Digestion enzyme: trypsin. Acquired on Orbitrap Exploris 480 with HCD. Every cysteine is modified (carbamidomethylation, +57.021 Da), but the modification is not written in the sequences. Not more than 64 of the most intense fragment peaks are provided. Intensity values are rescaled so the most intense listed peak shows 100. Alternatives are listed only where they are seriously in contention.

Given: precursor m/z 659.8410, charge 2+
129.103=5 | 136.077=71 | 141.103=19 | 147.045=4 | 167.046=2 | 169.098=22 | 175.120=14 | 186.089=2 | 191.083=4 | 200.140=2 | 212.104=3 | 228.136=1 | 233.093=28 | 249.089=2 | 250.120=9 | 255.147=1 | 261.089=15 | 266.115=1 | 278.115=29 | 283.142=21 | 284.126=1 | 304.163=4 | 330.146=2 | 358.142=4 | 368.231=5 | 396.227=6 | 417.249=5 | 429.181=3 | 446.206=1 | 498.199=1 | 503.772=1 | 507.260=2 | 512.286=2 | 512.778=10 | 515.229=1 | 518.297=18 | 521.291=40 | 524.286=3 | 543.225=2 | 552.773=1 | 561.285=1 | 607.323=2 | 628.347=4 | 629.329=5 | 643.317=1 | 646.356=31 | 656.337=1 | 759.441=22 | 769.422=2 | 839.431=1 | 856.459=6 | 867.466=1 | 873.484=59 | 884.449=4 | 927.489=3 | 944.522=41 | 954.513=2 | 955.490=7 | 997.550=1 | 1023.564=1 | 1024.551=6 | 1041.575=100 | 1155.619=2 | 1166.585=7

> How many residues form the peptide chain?
Length: 11 residues.

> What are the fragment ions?
Y immonium at 136.077; int. PA-CO at 141.103; int. PA at 169.098; y1 at 175.120; int. AN at 186.089; int. NL-CO at 200.140; int. NP at 212.104; int. NL at 228.136; a2 at 250.120; b2-NH3 at 261.089; b2 at 278.115; int. NPA at 283.142; y2 at 304.163; b3-NH3 at 358.142; int. PANL at 396.227; y3 at 417.249; b4-NH3 at 429.181; b4 at 446.206; y9-H2O^2 at 512.286; y9-NH3^2 at 512.778; y4 at 518.297; y9^2 at 521.291; int. PANLQ at 524.286; b5-NH3 at 543.225; y5-H2O at 628.347; y5-NH3 at 629.329; y5 at 646.356; y6 at 759.441; y7-NH3 at 856.459; y7 at 873.484; y8-NH3 at 927.489; y8 at 944.522; y9-H2O at 1023.564; y9-NH3 at 1024.551; y9 at 1041.575; y10 at 1155.619

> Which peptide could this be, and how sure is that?
YNPANLQTLER (prob. 0.99)

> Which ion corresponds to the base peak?
m/z: 1041.575 | Ion: y9 | Description: the last 9 residues (PANLQTLER), charge 1+

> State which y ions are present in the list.
y1, y2, y3, y4, y5, y6, y7, y8, y9 and y10.